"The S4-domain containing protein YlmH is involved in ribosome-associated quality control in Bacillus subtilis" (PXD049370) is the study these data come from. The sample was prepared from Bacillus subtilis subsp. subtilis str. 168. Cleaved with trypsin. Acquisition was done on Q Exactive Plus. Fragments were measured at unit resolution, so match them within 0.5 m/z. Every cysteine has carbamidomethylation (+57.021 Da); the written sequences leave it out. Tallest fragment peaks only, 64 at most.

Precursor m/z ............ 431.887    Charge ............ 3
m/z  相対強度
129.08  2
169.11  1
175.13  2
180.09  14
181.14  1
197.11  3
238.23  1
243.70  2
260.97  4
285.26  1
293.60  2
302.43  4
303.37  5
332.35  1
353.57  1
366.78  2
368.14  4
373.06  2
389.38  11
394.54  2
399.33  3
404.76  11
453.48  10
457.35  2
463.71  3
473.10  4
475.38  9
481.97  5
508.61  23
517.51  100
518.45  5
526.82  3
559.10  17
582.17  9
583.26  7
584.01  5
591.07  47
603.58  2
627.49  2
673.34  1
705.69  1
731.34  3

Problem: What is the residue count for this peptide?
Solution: Residue count: 11.

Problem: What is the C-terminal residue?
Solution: Lysine, K.

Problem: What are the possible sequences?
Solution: LM[+15.9949]AETEKGDRK
Estimated probability: 99%
Other candidates: none

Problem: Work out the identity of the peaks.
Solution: {"y9++": 517.51, "y10++": 591.07, "y9-H2O++": 508.61, "y4": 475.38, "y10-H2O++": 582.17, "y8++": 481.97, "y2": 303.37, "y5++": 302.43, "y5": 603.58, "y4-H2O": 457.35}